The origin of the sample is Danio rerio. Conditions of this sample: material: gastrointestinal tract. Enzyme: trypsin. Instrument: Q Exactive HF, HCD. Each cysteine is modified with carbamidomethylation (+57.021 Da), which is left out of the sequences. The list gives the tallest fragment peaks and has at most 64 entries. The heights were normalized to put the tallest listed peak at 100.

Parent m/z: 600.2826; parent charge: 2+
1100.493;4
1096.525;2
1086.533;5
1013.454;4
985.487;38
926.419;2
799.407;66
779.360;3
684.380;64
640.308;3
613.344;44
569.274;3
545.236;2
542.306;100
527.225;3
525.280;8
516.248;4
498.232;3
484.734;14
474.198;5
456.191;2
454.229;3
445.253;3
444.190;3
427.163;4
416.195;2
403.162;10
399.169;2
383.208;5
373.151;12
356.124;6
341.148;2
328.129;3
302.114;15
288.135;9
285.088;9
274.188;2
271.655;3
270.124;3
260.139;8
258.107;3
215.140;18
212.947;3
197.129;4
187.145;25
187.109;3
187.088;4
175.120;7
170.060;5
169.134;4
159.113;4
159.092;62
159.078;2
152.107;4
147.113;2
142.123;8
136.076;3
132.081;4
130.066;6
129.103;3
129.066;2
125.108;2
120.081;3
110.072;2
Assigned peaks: none made
Shortlist: no peptide assigned